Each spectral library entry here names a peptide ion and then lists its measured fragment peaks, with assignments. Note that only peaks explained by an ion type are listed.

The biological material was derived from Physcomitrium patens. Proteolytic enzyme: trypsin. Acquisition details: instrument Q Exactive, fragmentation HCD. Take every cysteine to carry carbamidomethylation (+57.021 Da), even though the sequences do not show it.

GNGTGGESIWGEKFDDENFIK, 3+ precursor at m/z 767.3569
115.051	10	internal GG
120.081	55	F immonium
129.102	53	y1-H2O
130.086	16	y1-NH3
131.081	18	internal GT-CO
147.112	39	y1
155.045	38	b2-NH3
159.077	12	internal GT
159.091	28	W immonium
172.072	63	b2
211.082	19	b3-H2O
212.066	18	b3-NH3
229.093	22	b3
244.092	13	internal EN
260.197	33	y2
312.130	20	b4-H2O
313.112	20	b4-NH3
521.304	13	y4
578.279	12	y9++
650.353	14	y5
671.318	34	y11++
755.350	11	y12-H2O++
764.359	43	y12++
820.905	10	y13++
864.415	33	y14++
880.396	26	y7
881.388	19	b17-H2O++
957.451	33	y16++
985.965	73	y17++
986.465	100	y17++ M+1
1027.474	32	y8
1036.473	16	y18++
1064.991	18	y19++
1341.614	24	y11
Probability correct: 99%